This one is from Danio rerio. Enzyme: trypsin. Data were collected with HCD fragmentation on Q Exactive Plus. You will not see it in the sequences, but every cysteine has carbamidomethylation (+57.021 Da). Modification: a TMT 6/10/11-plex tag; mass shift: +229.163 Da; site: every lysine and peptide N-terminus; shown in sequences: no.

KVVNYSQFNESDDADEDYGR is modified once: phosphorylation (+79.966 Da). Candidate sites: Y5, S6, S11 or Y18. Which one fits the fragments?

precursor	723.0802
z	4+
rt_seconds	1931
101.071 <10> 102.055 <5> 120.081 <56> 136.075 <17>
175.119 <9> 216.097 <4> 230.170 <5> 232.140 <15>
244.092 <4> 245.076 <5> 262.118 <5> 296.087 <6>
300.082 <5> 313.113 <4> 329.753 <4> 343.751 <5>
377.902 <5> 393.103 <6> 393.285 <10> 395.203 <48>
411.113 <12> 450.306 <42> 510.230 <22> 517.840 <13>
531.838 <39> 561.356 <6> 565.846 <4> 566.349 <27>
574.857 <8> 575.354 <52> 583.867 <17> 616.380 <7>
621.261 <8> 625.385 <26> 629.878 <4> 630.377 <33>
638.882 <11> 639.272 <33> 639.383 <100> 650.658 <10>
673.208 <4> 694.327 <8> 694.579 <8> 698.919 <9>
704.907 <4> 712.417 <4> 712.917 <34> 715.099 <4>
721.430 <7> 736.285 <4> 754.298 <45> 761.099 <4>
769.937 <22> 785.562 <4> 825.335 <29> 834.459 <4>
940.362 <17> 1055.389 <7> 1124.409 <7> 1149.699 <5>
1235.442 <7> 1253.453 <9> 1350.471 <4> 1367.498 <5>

The answer is S11, corresponding to KVVNYSQFNES[Phospho]DDADEDYGR. Agreement with b_6^2 at 575.354, b_7^2 at 639.383 and b_8^2 at 712.917 is found for S11 but not for S6. b_5^2 at 531.838, b_6^2 at 575.354 and b_7^2 at 639.383: consistent with S11, not with Y5. Supporting ion data: y_3 at 395.203, y_5 at 639.272 and y_6 at 754.298. Fit: S11, not Y18.

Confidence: 99%
Identified fragments: b_7^2 (639.383), immonium F (120.081), b_6^2 (575.354), y_3 (395.203), y_6 (754.298), b_4^2 (450.306), b_5^2 (531.838), b_8^2 (712.917), b_7-H2O^2 (630.377), y_5 (639.272), y_7 (825.335), b_6-H2O^2 (566.349), b_9^2 (769.937), y_4 (510.230), y_8 (940.362), immonium Y (136.075), y_2 (232.140), immonium Q (101.071), b_3^2 (393.285), y_1 (175.119), y_11-H3PO4 (1253.453), y_5-H2O (621.261), y_9 (1055.389), y_10-H3PO4 (1124.409), immonium E (102.055), whole tag (230.170), b_2^2 (343.751), int FN (262.118), y_12-H3PO4 (1367.498), int DE (245.076), b_6 (1149.699), int SQ (216.097), b_10^2 (834.459), int NE (244.092), b_3 (785.562), y_6-H2O (736.285)